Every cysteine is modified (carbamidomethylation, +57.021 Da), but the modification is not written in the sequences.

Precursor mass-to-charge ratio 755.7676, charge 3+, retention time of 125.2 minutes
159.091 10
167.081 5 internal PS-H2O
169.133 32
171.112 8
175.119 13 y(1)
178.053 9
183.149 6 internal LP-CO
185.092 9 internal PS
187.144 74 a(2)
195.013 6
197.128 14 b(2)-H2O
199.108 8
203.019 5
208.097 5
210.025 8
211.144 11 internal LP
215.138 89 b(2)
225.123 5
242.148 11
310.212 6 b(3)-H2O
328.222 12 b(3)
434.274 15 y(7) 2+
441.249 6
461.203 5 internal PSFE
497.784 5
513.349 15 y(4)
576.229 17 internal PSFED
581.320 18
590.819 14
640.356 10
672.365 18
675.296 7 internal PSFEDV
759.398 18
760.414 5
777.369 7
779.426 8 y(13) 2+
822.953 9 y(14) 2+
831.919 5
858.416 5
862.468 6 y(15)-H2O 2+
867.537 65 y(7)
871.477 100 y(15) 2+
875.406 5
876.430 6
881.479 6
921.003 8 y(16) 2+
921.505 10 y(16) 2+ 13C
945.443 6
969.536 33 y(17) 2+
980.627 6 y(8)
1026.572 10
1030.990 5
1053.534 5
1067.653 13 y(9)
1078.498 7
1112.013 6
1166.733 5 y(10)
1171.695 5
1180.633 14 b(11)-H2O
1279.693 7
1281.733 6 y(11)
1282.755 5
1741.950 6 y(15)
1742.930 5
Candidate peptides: {"TLLPVPSFEDVSIPEKPKLR": "very high"}
Calculated mass: 2264.2780 Da
From protein: Large ribosomal subunit protein uL16m (MRPL16, Q9NX20)
Neutral mass: 2264.281 Da

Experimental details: The study covers Homo sapiens and Mus musculus. Cleaved with trypsin. The peptides were measured on Q Exactive.